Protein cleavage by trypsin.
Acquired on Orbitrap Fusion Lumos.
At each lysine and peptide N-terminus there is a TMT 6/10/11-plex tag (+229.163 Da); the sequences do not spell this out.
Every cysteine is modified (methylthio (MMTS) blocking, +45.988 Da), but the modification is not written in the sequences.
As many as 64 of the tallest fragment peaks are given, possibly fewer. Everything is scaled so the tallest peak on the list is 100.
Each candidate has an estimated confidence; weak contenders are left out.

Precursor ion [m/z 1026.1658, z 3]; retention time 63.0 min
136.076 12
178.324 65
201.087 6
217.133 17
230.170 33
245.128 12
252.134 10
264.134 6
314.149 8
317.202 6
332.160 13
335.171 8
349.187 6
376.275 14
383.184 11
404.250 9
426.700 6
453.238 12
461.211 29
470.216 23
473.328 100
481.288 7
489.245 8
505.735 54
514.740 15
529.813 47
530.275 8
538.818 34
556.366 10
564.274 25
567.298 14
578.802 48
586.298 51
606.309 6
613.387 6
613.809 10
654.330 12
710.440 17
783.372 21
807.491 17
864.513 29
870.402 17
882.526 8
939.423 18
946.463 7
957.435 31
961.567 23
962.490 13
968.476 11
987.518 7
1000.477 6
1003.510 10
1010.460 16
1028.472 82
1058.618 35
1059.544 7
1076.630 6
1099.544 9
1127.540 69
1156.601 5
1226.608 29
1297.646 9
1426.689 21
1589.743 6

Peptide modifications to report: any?
Modified: yes (phosphorylation on T23).

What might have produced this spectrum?
  SSYSESSAVVAEYPFSPPGPPGT(ph)PK: 0.90

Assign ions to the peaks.
136.08 is immonium Y; 201.09 is int(AE); 217.13 is int(PF-CO); 230.17 is tag ion; 245.13 is int(PF); 252.13 is int(PPG); 314.15 is int(PFS-H2O); 317.20 is b1; 332.16 is int(PFS); 349.19 is int(PPGP); 376.28 is y1; 404.25 is y6-H3PO4(2+); 453.24 is y6(2+); 473.33 is y2; 481.29 is y8-H3PO4(2+); 529.81 is y9-H3PO4(2+); 530.28 is y8(2+); 556.37 is y3-H3PO4; 567.30 is b3; 578.80 is y9(2+); 613.39 is y4-H3PO4; 613.81 is y10-NH3(2+); 654.33 is b4; 710.44 is y5-H3PO4; 783.37 is b5; 807.49 is y6-H3PO4; 864.51 is y7-H3PO4; 870.40 is b6; 939.42 is b7-H2O; 957.44 is b7; 961.57 is y8-H3PO4; 962.49 is y7; 1000.48 is a8; 1010.46 is b8-H2O; 1028.47 is b8; 1058.62 is y9-H3PO4; 1059.54 is y8; 1099.54 is a9; 1127.54 is b9; 1156.60 is y9; 1226.61 is b10; 1297.65 is b11; 1426.69 is b12; 1589.74 is b13

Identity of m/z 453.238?
For m/z 453.238, the assignment is y6(2+): the last 6 residues (PPGTPK), charge 2+.

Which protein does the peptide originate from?
Titin (Ttn, A2ASS6), residues 27359 to 27383.